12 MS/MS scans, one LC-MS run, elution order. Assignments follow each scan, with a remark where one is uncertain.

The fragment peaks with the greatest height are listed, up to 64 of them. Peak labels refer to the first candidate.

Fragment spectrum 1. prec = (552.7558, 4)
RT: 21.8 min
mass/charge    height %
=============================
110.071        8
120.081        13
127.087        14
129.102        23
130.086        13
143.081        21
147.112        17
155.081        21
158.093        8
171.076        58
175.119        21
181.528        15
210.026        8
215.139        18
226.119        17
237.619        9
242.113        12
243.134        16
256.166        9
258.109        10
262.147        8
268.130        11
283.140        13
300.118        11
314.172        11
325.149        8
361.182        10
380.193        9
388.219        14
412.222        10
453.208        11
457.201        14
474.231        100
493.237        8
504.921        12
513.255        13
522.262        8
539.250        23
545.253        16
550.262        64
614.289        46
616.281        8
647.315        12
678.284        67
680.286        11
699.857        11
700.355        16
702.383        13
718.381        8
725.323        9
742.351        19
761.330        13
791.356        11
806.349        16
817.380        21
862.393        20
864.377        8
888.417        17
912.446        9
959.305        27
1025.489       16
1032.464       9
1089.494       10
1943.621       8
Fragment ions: 175.119 -> y1, 361.182 -> y3, 474.231 -> y4, 237.619 -> y4(2+), 678.284 -> y6, 806.349 -> y7, 1089.494 -> y10, 545.253 -> y10(2+), 155.081 -> b2, 226.119 -> b3, 283.140 -> b4, 380.193 -> b5, 493.237 -> b6, 550.262 -> b7, 647.315 -> b8, 817.380 -> b10, 888.417 -> b11, 1032.464 -> b13, 158.093 -> y1-NH3, 457.201 -> y4-NH3, 614.289 -> y6-CH4SO, 513.255 -> y10-CH4SO(2+), 742.351 -> b9-H2O, 127.087 -> a2, 143.081 -> internal P[Oxidation]G-CO, 171.076 -> internal P[Oxidation]G, 242.113 -> internal P[Oxidation]GA, 258.109 -> internal GSP[Oxidation], 268.130 -> internal GPP[Oxidation], 300.118 -> internal P[Oxidation]GE, 325.149 -> internal GPP[Oxidation]G, 412.222 -> internal P[Oxidation]GLQ
Possible identities:
* GPAGPP[Oxidation]GPP[Oxidation]GASGSP[Oxidation]GLQGM[Oxidation]P[Oxidation]GER | favoured

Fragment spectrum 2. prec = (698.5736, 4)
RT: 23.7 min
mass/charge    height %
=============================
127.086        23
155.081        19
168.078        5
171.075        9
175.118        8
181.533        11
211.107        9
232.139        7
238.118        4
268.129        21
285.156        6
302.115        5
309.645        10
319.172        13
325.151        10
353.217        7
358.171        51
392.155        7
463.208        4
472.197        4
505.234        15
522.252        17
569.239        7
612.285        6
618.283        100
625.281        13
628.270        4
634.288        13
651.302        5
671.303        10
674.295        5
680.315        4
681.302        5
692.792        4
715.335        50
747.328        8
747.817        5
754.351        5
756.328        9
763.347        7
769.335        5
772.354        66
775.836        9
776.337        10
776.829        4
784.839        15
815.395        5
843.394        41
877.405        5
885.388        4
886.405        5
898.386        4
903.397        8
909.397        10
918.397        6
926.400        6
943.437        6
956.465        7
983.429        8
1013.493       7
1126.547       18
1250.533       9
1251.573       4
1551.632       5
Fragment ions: 175.118 -> y1, 232.139 -> y2, 319.172 -> y3, 505.234 -> y5, 618.283 -> y6, 309.645 -> y6(2+), 715.335 -> y7, 358.171 -> y7(2+), 772.354 -> y8, 843.394 -> y9, 956.465 -> y10, 1013.493 -> y11, 1126.547 -> y12, 634.288 -> b14(2+), 756.328 -> b16(2+), 784.839 -> b17(2+), 918.397 -> b20(2+), 754.351 -> y8-H2O, 168.078 -> b2-H2O, 926.400 -> b10-NH3, 463.208 -> b10-H2O(2+), 1250.533 -> b14-NH3, 625.281 -> b14-H2O(2+), 674.295 -> b15-NH3(2+), 747.328 -> b16-H2O(2+), 747.817 -> b16-NH3(2+), 1551.632 -> b17-NH3, 775.836 -> b17-H2O(2+), 909.397 -> b20-H2O(2+), 127.086 -> internal GP-CO, 155.081 -> internal GP, 171.075 -> internal P[Oxidation]G, 211.107 -> internal PP[Oxidation], 268.129 -> internal GPP[Oxidation], 302.115 -> internal GPM[Oxidation], 325.151 -> internal GPP[Oxidation]G, 569.239 -> internal PP[Oxidation]GPM[Oxidation]G, 776.337 -> b17-H2O(2+) 13C
Possible identities:
* QGPSGSSGERGPP[Oxidation]GPM[Oxidation]GPP[Oxidation]GLAGPP[Oxidation]GESGR | uncertain
* QGPSGSSGERGPP[Oxidation]GP[Oxidation]MGPP[Oxidation]GLAGPP[Oxidation]GESGR | outside chance

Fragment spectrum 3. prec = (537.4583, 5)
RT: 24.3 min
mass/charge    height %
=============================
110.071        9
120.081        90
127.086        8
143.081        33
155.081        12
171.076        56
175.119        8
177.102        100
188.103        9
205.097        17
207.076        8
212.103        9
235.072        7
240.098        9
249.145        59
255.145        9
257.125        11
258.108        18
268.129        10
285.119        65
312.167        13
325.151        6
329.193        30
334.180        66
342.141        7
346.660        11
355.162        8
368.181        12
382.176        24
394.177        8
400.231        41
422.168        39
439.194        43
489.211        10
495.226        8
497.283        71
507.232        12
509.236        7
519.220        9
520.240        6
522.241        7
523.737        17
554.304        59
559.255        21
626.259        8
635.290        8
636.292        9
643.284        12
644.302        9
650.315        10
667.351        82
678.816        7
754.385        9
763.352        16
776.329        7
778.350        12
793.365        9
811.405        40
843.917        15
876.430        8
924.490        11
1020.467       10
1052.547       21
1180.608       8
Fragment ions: 175.119 -> y1, 329.193 -> y3, 400.231 -> y4, 497.283 -> y5, 249.145 -> y5(2+), 554.304 -> y6, 667.351 -> y7, 334.180 -> y7(2+), 754.385 -> y8, 811.405 -> y9, 924.490 -> y10, 1052.547 -> y12, 1180.608 -> y13, 843.917 -> y19(2+), 205.097 -> b2, 489.211 -> b5, 643.284 -> b7, 255.145 -> y2-NH3, 312.167 -> y3-NH3, 626.259 -> b7-NH3, 177.102 -> a2, 127.086 -> internal PG-CO, 143.081 -> internal AA, 155.081 -> internal PG, 171.076 -> internal P[Oxidation]G, 212.103 -> internal NP, 240.098 -> internal P[Oxidation]GS-H2O, 257.125 -> internal QGA, 258.108 -> internal P[Oxidation]GS, 268.129 -> internal GPP[Oxidation], 285.119 -> internal P[Oxidation]GN, 325.151 -> internal GPP[Oxidation]G, 355.162 -> internal PP[Oxidation]GS, 439.194 -> internal P[Oxidation]GNPG, 507.232 -> internal P[Oxidation]GAAGH, 509.236 -> internal PGPP[Oxidation]GS, 110.071 -> immonium H, 120.081 -> immonium F
Possible identities:
* GFP[Oxidation]GNPGPP[Oxidation]GSP[Oxidation]GAAGHQGAIGSP[Oxidation]GPAGPR | uncertain
* GFPGNP[Oxidation]GPP[Oxidation]GSP[Oxidation]GAAGHQGAIGSP[Oxidation]GPAGPR | outside chance
* GFP[Oxidation]GNP[Oxidation]GPPGSP[Oxidation]GAAGHQGAIGSP[Oxidation]GPAGPR | outside chance

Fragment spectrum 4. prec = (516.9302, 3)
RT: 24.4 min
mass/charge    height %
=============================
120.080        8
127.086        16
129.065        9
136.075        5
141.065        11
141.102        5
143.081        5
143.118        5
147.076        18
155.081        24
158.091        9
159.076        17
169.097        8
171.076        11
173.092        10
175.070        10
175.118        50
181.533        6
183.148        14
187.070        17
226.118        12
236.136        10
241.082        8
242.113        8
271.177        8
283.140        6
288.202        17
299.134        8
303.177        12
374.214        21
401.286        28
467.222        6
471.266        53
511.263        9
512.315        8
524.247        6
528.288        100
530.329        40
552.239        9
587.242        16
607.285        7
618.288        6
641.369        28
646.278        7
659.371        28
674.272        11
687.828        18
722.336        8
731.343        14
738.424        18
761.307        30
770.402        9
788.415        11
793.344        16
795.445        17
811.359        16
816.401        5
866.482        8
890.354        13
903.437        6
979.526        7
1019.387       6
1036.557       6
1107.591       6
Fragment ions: 175.118 -> y1, 303.177 -> y3, 374.214 -> y4, 471.266 -> y5, 236.136 -> y5(2+), 528.288 -> y6, 641.369 -> y7, 738.424 -> y8, 795.445 -> y9, 866.482 -> y10, 979.526 -> y11, 1036.557 -> y12, 1107.591 -> y13, 187.070 -> b2, 811.359 -> b10, 158.091 -> y1-NH3, 552.239 -> b7-H2O, 793.344 -> b10-H2O, 159.076 -> a2, 127.086 -> internal GP-CO, 129.065 -> internal AG, 141.102 -> internal PA-CO, 143.081 -> internal GP[Oxidation]-CO, 155.081 -> internal GP, 169.097 -> internal PA, 171.076 -> internal GP[Oxidation], 226.118 -> internal GPA, 242.113 -> internal AGP[Oxidation], 283.140 -> internal GPAG, 299.134 -> internal GP[Oxidation]AG, 467.222 -> internal PAGP[Oxidation]AG
Possible identities:
* GETGPAGP[Oxidation]AGPIGPAGAR | probable
Mass error: -0.3 ppm | Bonds covered: 13 of 17

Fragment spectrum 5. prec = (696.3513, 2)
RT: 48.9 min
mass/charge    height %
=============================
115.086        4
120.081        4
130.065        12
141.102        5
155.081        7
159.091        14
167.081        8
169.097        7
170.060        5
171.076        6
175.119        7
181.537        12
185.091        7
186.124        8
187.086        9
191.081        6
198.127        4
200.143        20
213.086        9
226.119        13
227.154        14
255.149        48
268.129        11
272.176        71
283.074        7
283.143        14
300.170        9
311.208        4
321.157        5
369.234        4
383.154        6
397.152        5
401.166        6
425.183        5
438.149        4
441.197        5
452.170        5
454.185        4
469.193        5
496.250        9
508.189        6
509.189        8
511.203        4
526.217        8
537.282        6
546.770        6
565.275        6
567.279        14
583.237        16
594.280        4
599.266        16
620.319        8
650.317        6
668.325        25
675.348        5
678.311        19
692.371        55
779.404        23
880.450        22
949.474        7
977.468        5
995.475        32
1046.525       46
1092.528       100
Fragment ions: 175.119 -> y1, 496.250 -> y4, 692.371 -> y6, 779.404 -> y7, 880.450 -> y8, 995.475 -> y9, 1092.528 -> y10, 546.770 -> y10(2+), 300.170 -> b2, 321.157 -> y2-NH3, 675.348 -> y6-NH3, 977.468 -> y9-H2O, 272.176 -> a2, 167.081 -> internal SP-H2O, 185.091 -> internal SP, 213.086 -> internal PS[Formyl], 401.166 -> internal PS[Formyl]TS, 159.091 -> immonium W
Possible identities:
* WLPS[Formyl]TSPVTGYR | probable
Mass error: -0.0 ppm | Bonds covered: 7 of 11

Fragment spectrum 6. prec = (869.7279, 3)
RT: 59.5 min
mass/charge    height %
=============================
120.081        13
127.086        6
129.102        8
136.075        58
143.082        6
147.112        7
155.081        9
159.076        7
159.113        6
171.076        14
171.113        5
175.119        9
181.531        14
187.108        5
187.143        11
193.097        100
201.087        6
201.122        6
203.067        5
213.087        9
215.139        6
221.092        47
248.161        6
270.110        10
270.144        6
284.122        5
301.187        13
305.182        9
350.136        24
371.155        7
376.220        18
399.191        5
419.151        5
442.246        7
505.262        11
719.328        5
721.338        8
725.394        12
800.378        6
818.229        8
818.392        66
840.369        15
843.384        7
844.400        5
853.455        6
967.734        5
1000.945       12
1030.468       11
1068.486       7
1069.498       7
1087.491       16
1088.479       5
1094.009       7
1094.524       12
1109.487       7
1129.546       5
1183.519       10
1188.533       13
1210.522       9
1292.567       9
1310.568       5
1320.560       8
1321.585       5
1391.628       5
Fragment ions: no assignments
Possible identities: no confident match

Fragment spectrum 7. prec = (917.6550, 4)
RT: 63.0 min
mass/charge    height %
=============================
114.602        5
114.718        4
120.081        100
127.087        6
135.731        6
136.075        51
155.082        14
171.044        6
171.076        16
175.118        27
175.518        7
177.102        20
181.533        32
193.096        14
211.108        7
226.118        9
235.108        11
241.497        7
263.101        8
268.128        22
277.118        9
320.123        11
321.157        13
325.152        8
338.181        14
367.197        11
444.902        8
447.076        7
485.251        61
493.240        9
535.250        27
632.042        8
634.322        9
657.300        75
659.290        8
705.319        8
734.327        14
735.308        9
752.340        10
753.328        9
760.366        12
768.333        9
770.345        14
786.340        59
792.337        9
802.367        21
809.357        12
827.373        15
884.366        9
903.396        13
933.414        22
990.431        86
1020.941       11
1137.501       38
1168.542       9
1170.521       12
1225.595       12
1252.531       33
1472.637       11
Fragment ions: no assignments
Possible identities: none found

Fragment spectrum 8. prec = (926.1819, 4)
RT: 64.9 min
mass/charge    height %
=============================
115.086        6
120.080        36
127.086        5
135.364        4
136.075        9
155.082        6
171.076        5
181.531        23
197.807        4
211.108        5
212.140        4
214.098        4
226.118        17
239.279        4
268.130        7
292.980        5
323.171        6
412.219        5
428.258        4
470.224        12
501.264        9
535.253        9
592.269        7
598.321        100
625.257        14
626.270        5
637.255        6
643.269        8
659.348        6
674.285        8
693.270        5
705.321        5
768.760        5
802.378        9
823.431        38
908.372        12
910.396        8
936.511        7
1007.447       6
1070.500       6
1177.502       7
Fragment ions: 501.264 -> y4, 598.321 -> y5, 823.431 -> y7, 412.219 -> y7(2+), 936.511 -> y8, 659.348 -> y11(2+), 643.269 -> b8, 910.396 -> b11, 1007.447 -> b12, 1177.502 -> b14, 625.257 -> b8-H2O, 127.086 -> internal GP-CO, 155.082 -> internal GP, 171.076 -> internal P[Oxidation]G, 211.108 -> internal PP[Oxidation], 226.118 -> internal PQ, 268.130 -> internal GPP[Oxidation], 323.171 -> internal PQP, 535.253 -> internal PP[Oxidation]GPP[Oxidation]G, 120.080 -> immonium F, 136.075 -> immonium Y
Possible identities:
* TGDSGPAGPP[Oxidation]GPP[Oxidation]GP[Oxidation]P[Oxidation]GPPGPPSGGYDFSFLPQPPQEK | outside chance
* TGDSGPAGP[Oxidation]PGPP[Oxidation]GPP[Oxidation]GPP[Oxidation]GPPSGGYDFSFLPQPPQEK | outside chance

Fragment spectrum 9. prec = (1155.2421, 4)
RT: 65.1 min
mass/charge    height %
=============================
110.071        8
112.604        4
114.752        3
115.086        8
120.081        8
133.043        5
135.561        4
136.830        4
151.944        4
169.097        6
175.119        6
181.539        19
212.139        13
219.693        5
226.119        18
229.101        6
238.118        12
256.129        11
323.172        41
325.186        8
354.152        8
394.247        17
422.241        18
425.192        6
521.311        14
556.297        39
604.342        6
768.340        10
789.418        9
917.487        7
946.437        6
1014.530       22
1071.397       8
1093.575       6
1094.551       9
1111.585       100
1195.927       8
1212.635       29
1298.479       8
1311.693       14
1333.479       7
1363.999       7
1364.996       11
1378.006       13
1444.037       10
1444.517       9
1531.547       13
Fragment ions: 175.119 -> y1, 789.418 -> y7, 917.487 -> y8, 1014.530 -> y9, 1111.585 -> y10, 556.297 -> y10(2+), 1212.635 -> y11, 1311.693 -> y12, 354.152 -> b3, 425.192 -> b4, 1071.397 -> b9, 1531.547 -> b13, 1195.927 -> b20(2+), 1378.006 -> b23(2+), 1093.575 -> y10-H2O, 1094.551 -> y10-NH3, 229.101 -> a2, 169.097 -> internal PA, 226.119 -> internal PQ, 238.118 -> internal PAS-H2O, 256.129 -> internal PAS, 323.172 -> internal PPQ, 325.186 -> internal PQV, 422.241 -> internal PPQV, 521.311 -> internal PPQVV, 110.071 -> immonium H, 120.081 -> immonium F, 133.043 -> immonium C(cam)
Possible identities:
* C[Pyro-carbamidomethyl]IPASFHC[Carbamidomethyl]DEESDC[Carbamidomethyl]PDRSDEFGC[Carbamidomethyl]MPPQVVTPPQQSIQASR | outside chance

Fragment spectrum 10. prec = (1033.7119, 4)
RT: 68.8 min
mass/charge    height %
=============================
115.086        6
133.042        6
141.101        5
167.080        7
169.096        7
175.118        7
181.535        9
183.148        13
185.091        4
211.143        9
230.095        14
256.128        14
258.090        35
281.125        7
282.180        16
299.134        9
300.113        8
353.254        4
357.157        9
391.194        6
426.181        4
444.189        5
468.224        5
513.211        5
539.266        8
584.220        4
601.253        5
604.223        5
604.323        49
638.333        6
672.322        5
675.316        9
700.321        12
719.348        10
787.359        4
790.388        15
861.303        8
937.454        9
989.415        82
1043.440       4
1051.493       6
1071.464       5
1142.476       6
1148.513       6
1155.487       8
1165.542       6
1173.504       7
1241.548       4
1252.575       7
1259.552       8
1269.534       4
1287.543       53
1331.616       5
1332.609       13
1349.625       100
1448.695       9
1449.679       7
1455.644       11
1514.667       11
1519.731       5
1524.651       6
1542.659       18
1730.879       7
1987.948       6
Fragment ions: 175.118 -> y1, 604.323 -> y5, 719.348 -> y6, 790.388 -> y7, 937.454 -> y8, 1051.493 -> y9, 1165.542 -> y10, 1252.575 -> y11, 1349.625 -> y12, 675.316 -> y12(2+), 1448.695 -> y13, 1519.731 -> y14, 300.113 -> b2, 601.253 -> b5, 700.321 -> b6, 787.359 -> b7, 989.415 -> b9, 1173.504 -> b11, 1287.543 -> b12, 1455.644 -> b14, 1542.659 -> b15, 1148.513 -> y10-NH3, 1331.616 -> y12-H2O, 1332.609 -> y12-NH3, 1514.667 -> y28-H2O(2+), 1155.487 -> b11-H2O, 1269.534 -> b12-H2O, 1524.651 -> b15-H2O, 1259.552 -> a12, 141.101 -> internal PA-CO, 167.080 -> internal PS-H2O, 169.096 -> internal PA, 183.148 -> internal PL-CO, 185.091 -> internal PS, 211.143 -> internal PL, 230.095 -> internal PC[Carbamidomethyl]-CO, 256.128 -> internal PAS, 258.090 -> internal PC[Carbamidomethyl], 281.125 -> internal PSN-H2O, 282.180 -> internal PLA, 299.134 -> internal PSN, 357.157 -> internal PC[Carbamidomethyl]V, 391.194 -> internal GFVS, 444.189 -> internal SPC[Carbamidomethyl]V, 468.224 -> internal PC[Carbamidomethyl]PL, 513.211 -> internal PASPC[Carbamidomethyl], 539.266 -> internal PC[Carbamidomethyl]PLA, 604.223 -> internal PC[Carbamidomethyl]VSC[Carbamidomethyl], 638.333 -> internal PC[Carbamidomethyl]PLAV, 133.042 -> immonium C(cam)
Possible identities:
* C[Pyro-carbamidomethyl]RPGFVSSDPSNPASPC[Carbamidomethyl]VSC[Carbamidomethyl]PC[Carbamidomethyl]PLAVPSNNFADGC[Carbamidomethyl]VLR | favoured

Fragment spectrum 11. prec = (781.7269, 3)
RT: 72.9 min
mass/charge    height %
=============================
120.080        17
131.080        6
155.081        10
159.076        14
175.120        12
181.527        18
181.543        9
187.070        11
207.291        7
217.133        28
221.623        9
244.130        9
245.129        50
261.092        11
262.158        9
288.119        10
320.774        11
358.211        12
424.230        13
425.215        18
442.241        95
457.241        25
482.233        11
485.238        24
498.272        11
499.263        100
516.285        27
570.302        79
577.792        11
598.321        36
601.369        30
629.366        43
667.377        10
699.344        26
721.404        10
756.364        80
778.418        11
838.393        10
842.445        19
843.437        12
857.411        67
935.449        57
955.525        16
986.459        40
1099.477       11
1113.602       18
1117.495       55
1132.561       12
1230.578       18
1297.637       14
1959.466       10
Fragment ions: 175.120 -> y1, 442.241 -> y4, 221.623 -> y4(2+), 499.263 -> y5, 570.302 -> y6, 699.344 -> y7, 756.364 -> y8, 857.411 -> y9, 986.459 -> y10, 1117.495 -> y11, 1230.578 -> y12, 159.076 -> b2, 516.285 -> b5, 629.366 -> b6, 1113.602 -> b12, 424.230 -> y4-H2O, 425.215 -> y4-NH3, 482.233 -> y5-NH3, 1099.477 -> y11-H2O, 498.272 -> b5-H2O, 131.080 -> a2, 601.369 -> a6, 155.081 -> internal PG, 187.070 -> internal GE, 217.133 -> internal PF-CO, 244.130 -> internal SGV, 245.129 -> internal PF, 261.092 -> internal ME, 288.119 -> internal ETG, 358.211 -> internal LPF, 485.238 -> internal PGSSGV, 120.080 -> immonium F
Possible identities:
* TGLPFLPGSSGVIMETGEAGPP[Oxidation]GR | favoured

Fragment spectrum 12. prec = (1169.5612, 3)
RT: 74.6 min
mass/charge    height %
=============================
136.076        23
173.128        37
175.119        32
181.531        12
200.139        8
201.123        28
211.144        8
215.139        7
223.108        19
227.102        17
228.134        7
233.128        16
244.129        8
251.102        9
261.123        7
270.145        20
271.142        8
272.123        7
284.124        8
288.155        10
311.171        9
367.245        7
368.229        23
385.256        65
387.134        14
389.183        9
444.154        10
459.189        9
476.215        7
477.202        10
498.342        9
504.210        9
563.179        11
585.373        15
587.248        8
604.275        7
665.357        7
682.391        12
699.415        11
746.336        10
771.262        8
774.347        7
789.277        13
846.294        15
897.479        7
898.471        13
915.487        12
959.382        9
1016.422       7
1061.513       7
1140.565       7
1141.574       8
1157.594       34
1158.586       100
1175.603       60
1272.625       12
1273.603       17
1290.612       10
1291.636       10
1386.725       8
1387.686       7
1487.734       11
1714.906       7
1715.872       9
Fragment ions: no assignments
Possible identities: unidentified

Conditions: The biological source of the sample is Mus musculus. The sample: material: liver extracellular matrix scaffold; genotype: wild type (Mfap2+/+ littermate); treatment: carbon tetrachloride (CCl4) injection; time: 8 weeks of CCl4; extract: decellularized insoluble matrix, in-solution digest. Cleavage enzyme: trypsin. The instrument in this experiment was LTQ Orbitrap Elite; ions were fragmented by HCD.